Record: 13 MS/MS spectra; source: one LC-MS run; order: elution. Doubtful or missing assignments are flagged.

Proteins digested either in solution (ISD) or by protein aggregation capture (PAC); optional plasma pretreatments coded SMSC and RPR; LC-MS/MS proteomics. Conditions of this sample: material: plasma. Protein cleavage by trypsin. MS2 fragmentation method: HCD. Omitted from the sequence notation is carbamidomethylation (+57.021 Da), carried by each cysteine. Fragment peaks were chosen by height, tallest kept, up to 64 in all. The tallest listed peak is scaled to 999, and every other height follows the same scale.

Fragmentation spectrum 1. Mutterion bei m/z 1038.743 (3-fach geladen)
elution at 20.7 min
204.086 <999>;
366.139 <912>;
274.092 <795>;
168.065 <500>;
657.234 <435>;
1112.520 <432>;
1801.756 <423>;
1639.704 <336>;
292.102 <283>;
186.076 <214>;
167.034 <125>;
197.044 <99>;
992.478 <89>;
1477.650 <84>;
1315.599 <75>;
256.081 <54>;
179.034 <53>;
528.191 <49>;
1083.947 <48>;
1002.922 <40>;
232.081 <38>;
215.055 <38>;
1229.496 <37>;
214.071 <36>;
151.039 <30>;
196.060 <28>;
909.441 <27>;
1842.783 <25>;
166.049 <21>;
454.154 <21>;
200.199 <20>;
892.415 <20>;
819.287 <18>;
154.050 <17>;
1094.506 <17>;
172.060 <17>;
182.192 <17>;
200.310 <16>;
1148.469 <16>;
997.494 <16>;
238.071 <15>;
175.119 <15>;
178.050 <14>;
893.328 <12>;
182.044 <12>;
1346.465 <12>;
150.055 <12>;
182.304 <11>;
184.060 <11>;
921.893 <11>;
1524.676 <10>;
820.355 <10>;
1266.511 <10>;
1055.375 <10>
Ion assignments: no ion series assigned
Proposed peptide: unassigned

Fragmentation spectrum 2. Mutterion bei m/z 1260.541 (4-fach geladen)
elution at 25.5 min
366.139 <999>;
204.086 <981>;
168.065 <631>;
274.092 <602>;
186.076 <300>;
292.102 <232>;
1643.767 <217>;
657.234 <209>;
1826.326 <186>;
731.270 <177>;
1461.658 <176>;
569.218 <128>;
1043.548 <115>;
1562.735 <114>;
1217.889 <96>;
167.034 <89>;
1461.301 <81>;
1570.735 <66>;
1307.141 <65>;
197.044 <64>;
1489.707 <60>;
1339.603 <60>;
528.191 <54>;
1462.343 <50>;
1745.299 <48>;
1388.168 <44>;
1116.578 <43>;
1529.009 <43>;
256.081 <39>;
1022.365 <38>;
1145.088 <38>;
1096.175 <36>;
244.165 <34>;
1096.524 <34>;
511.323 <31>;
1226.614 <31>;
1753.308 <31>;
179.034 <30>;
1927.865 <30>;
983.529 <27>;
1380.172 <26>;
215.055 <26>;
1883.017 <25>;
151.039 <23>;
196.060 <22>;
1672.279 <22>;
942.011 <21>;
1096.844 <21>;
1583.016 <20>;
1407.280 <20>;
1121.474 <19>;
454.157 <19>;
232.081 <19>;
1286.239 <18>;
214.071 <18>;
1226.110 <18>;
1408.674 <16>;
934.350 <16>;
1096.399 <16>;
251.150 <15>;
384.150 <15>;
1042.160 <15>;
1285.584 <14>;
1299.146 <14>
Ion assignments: no ion series assigned
Proposed peptide: unassigned

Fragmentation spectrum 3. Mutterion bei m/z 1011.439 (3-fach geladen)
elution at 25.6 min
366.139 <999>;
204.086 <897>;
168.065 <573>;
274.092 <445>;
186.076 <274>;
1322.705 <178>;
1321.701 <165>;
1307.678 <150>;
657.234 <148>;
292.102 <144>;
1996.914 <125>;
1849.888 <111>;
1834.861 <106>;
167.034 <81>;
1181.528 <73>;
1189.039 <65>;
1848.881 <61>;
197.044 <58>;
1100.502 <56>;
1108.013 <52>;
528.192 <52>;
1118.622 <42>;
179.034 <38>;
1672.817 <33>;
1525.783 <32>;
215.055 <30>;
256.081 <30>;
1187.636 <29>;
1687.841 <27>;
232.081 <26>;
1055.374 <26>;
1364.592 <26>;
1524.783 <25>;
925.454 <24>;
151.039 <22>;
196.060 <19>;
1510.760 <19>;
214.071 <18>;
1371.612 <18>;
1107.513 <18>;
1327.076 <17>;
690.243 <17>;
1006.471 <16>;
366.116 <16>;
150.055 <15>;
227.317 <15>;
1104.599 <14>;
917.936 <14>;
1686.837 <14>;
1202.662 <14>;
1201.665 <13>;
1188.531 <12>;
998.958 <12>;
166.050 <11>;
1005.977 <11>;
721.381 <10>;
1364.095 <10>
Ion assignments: no ion series assigned
Proposed peptide: unidentified

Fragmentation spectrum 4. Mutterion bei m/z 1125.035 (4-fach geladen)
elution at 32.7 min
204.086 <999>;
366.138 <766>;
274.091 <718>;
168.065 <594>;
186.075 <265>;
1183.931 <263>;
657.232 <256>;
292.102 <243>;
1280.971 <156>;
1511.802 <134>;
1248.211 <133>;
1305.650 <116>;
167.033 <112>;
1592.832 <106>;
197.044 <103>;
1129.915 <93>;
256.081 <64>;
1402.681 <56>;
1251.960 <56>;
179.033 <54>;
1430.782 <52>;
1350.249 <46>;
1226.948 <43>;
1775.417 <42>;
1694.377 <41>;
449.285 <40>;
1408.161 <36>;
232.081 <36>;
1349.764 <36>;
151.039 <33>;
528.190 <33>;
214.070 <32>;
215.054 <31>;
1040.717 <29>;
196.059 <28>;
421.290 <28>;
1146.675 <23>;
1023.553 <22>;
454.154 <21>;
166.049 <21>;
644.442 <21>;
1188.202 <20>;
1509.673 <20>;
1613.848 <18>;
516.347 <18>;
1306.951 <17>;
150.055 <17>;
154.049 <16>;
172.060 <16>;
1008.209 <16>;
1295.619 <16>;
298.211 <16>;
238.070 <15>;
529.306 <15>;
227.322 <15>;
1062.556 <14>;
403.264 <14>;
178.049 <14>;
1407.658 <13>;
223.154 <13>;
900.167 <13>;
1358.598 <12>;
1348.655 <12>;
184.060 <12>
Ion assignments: 403.264: y3, 516.347: y4, 644.442: y5, 1040.717: y9, 449.285: b4, 421.290: a4, 168.065: oxonium HexNAc-2H2O, 186.075: oxonium HexNAc-H2O, 204.086: oxonium HexNAc, 274.091: oxonium NeuAc-H2O, 292.102: oxonium NeuAc, 366.138: oxonium HexHexNAc, 528.190: oxonium Hex2HexNAc, 657.232: oxonium HexHexNAcNeuAc, 900.167: Y2^3, 1008.209: Y4^3, 1146.675: Y0^2, 1248.211: Y1^2, 1430.782: Y3^2, 1511.802: Y4^2, 1592.832: Y5^2
Proposed peptide: VVLHPN(HexNAc4Hex5NeuAc2)YSQVDIGLIKLKQK, probability 90%
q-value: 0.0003

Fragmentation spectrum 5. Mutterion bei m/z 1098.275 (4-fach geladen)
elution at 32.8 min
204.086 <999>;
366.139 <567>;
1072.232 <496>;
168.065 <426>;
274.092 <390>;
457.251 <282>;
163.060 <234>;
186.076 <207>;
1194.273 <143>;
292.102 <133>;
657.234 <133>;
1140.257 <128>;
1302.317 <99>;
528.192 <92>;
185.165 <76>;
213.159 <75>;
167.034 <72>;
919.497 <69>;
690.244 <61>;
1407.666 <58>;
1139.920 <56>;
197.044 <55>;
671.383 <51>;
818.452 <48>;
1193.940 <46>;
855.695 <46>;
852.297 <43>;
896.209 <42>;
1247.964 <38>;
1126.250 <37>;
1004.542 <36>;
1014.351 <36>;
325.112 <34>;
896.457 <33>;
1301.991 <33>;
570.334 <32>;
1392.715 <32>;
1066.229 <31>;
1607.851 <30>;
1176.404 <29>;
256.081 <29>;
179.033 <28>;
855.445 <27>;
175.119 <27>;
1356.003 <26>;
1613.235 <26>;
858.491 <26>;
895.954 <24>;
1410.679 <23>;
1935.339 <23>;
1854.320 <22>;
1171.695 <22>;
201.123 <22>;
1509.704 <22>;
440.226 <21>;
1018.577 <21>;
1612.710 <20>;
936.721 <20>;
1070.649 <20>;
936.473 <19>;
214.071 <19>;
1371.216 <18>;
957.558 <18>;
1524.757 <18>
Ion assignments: 175.119: y1, 457.251: y4, 570.334: y5, 671.383: y6, 818.452: y7, 919.497: y8, 1018.577: y9, 213.159: b2, 858.491: b8, 957.558: b9, 1070.649: b10, 1171.695: b11, 440.226: y4-NH3, 185.165: a2, 168.065: oxonium HexNAc-2H2O, 186.076: oxonium HexNAc-H2O, 204.086: oxonium HexNAc, 366.139: oxonium HexHexNAc, 528.192: oxonium Hex2HexNAc, 1126.250: Y1+Fuc^3, 1193.940: Y2+Fuc^3, 201.123: LS internal, 1194.273: Y2+Fuc^3 M+1
Proposed peptide: LVLSSEKTVLTPATNHM(ox)GNVTFTIPANR with an N-glycan of about 1362 Da, composition not settled, probability 90%

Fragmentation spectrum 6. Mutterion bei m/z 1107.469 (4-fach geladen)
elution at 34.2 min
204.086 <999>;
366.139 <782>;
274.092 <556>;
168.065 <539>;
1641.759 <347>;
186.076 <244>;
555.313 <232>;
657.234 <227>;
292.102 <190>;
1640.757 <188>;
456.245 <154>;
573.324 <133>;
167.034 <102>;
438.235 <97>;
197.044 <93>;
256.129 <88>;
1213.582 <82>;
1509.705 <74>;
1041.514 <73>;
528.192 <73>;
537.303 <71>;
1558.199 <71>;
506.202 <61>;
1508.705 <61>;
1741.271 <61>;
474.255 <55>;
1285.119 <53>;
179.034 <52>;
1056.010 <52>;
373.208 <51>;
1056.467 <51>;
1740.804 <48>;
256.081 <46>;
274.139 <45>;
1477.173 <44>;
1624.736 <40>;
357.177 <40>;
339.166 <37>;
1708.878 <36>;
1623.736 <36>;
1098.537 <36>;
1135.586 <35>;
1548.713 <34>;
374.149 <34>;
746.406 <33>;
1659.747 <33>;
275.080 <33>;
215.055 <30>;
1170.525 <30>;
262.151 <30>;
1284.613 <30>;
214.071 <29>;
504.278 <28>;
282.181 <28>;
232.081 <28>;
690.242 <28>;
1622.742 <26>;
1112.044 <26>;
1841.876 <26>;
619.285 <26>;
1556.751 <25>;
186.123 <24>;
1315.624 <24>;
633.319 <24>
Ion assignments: no ion series assigned
Proposed peptide: unidentified

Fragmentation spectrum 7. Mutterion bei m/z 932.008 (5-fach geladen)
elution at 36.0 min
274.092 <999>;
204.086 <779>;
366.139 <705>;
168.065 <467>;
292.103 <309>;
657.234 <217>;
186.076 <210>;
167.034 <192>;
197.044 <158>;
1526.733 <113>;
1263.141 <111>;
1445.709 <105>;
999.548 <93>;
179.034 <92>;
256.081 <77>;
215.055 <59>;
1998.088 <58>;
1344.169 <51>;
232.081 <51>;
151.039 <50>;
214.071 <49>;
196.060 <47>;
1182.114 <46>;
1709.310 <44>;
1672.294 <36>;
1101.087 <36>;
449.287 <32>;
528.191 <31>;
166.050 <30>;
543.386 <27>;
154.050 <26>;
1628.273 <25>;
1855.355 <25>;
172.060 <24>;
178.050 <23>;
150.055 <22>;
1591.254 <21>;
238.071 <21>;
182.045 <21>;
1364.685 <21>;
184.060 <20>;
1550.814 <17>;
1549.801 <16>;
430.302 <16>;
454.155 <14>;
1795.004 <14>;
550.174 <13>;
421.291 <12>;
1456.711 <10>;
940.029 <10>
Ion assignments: 430.302: y4, 543.386: y5, 449.287: b4, 421.291: a4, 168.065: oxonium HexNAc-2H2O, 186.076: oxonium HexNAc-H2O, 204.086: oxonium HexNAc, 274.092: oxonium NeuAc-H2O, 292.103: oxonium NeuAc, 366.139: oxonium HexHexNAc, 528.191: oxonium Hex2HexNAc, 657.234: oxonium HexHexNAcNeuAc, 999.548: Y1^2, 1101.087: Y2^2, 1182.114: Y3^2, 1263.141: Y4^2, 1344.169: Y5^2, 1795.004: Y0, 1998.088: Y1
Proposed peptide: VVLHPN(HexNAc5Hex6NeuAc3)YSQVDIGLIK, probability 90%
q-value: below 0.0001

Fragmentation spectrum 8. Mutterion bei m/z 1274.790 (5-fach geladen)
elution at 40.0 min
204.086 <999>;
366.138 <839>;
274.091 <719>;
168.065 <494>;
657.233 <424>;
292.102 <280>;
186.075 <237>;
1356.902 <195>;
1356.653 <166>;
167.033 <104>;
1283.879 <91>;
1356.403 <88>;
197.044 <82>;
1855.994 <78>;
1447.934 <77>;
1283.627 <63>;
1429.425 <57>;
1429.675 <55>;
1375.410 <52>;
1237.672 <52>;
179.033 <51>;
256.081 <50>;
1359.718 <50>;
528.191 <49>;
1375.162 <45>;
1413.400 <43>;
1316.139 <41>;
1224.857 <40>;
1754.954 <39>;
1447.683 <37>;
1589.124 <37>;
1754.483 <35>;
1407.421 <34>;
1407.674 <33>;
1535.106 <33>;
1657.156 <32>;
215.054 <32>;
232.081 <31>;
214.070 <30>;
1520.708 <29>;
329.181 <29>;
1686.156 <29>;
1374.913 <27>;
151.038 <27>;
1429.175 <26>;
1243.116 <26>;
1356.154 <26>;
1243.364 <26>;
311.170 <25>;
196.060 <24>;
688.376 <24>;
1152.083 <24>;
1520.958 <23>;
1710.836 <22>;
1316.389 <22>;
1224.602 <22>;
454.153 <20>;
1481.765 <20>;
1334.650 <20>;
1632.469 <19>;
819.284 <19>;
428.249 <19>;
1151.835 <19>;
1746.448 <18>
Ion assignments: no ion series assigned
Proposed peptide: unknown

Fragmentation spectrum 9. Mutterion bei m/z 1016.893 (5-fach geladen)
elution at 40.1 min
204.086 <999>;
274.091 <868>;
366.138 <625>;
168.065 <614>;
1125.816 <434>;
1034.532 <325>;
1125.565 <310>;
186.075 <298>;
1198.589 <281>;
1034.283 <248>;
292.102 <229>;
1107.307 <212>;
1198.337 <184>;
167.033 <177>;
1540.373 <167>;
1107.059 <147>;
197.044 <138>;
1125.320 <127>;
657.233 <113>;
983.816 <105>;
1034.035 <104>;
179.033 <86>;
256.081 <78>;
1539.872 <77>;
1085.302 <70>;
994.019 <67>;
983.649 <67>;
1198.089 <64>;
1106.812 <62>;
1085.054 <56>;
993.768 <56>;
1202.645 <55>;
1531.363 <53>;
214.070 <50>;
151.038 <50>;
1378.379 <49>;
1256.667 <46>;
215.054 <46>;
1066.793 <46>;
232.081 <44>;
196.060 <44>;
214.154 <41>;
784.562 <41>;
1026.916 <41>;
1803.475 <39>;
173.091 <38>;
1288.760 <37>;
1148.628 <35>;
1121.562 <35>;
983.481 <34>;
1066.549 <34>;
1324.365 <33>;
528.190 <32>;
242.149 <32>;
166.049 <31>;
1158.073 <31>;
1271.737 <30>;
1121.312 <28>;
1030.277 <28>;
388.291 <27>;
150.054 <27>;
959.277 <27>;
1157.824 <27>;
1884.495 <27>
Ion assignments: no ion series assigned
Proposed peptide: unassigned

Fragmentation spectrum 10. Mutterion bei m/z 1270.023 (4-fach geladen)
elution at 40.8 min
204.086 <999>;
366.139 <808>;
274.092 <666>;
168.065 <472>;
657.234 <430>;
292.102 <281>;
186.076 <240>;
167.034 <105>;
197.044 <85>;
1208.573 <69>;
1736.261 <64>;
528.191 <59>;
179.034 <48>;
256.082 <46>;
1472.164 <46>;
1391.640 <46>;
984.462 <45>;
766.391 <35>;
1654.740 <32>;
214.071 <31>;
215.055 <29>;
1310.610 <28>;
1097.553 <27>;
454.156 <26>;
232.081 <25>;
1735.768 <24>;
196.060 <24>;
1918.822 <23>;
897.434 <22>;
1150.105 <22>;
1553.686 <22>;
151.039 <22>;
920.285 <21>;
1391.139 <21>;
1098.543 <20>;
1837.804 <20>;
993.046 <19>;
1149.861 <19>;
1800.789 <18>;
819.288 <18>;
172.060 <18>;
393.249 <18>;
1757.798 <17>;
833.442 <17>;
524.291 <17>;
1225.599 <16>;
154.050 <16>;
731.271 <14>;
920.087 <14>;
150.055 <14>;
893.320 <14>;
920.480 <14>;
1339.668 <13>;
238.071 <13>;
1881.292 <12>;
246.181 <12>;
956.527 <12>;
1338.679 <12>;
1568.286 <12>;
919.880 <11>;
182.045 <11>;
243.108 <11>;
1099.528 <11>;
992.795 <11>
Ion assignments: 246.181: y2, 393.249: y3, 524.291: y4, 766.391: y7, 897.434: y8, 984.462: y9, 1097.553: y10, 1225.599: y11, 1338.679: y12, 1208.573: y11-NH3, 168.065: oxonium HexNAc-2H2O, 186.076: oxonium HexNAc-H2O, 204.086: oxonium HexNAc, 366.139: oxonium HexHexNAc, 528.191: oxonium Hex2HexNAc, 1391.139: Y3^2, 1472.164: Y4^2, 243.108: NQ internal, 1391.640: Y3^2 M+1
Proposed peptide: TLNQSSDELQLSMGNAMFVK with an N-glycan of about 2864 Da, composition not settled, probability 90%

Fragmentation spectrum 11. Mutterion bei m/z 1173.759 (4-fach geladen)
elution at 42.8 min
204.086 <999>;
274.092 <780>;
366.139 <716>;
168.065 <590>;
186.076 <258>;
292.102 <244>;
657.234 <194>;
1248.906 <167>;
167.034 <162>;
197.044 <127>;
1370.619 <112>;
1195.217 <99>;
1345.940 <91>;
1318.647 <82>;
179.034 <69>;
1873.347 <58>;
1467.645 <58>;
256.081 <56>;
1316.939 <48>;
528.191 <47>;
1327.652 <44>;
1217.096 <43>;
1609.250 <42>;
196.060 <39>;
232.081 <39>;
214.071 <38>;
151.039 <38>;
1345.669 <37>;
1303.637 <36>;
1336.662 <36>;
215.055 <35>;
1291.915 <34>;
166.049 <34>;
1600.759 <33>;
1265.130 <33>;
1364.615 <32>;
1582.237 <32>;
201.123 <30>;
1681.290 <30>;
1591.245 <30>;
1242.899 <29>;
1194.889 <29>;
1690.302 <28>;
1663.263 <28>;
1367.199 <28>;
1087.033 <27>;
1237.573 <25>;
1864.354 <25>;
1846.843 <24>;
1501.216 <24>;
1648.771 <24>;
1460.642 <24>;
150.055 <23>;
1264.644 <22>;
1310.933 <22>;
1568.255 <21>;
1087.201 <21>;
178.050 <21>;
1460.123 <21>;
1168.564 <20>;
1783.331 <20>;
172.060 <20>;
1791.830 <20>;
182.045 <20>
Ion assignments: no ion series assigned
Proposed peptide: unidentified

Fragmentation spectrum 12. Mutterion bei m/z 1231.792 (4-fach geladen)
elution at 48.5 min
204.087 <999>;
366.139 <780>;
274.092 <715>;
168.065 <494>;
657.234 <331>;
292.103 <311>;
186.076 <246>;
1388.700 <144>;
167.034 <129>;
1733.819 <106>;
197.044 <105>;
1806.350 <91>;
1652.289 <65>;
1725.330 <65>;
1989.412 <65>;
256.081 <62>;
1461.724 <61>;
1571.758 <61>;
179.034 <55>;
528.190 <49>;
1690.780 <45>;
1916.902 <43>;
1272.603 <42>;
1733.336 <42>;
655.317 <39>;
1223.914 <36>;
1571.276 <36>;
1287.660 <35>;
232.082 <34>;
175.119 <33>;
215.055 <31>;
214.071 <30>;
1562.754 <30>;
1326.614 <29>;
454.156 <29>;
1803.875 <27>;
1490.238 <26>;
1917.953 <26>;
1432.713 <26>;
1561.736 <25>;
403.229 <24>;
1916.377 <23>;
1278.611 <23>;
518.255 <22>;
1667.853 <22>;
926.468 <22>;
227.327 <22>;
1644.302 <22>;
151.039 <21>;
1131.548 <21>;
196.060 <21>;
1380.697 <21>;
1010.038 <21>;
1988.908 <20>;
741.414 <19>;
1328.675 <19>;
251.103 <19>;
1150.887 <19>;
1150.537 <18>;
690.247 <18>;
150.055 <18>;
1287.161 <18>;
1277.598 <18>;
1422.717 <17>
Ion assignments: 175.119: y1, 403.229: y3, 518.255: y4, 655.317: y5, 1131.548: y9, 1432.713: y12, 1561.736: y13, 1690.780: y14, 1803.875: y15, 168.065: oxonium HexNAc-2H2O, 186.076: oxonium HexNAc-H2O, 204.087: oxonium HexNAc, 274.092: oxonium NeuAc-H2O, 292.103: oxonium NeuAc, 366.139: oxonium HexHexNAc, 528.190: oxonium Hex2HexNAc, 657.234: oxonium HexHexNAcNeuAc, 1287.161: Y0^2, 1388.700: Y1^2, 1461.724: Y1+Fuc^2, 1490.238: Y2^2, 1571.276: Y3^2, 1652.289: Y4^2, 1733.336: Y5^2, 1287.660: Y0^2 M+1
Proposed peptide: VTQN(HexNAc4Hex5Fuc1NeuAc2)LTLIEESLTSEFIHDIDR, probability 90%
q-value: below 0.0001

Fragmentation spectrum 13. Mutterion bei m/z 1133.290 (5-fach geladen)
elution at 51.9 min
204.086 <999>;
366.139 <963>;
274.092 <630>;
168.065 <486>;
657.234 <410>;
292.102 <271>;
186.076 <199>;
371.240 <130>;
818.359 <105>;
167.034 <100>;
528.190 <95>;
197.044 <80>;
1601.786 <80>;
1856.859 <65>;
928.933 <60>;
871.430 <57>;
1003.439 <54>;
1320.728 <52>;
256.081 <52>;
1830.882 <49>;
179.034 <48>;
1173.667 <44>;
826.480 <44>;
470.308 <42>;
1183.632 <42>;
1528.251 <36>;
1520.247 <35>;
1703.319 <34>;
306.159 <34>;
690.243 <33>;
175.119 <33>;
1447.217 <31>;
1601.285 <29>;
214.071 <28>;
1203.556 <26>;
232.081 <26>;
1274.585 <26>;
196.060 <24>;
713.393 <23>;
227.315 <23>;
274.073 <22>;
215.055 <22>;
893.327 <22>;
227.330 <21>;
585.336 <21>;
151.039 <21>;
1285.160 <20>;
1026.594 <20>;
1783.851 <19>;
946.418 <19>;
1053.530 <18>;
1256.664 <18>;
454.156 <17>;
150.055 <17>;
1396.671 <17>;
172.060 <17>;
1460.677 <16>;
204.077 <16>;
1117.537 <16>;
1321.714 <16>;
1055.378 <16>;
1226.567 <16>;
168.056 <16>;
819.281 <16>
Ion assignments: no ion series assigned
Proposed peptide: unassigned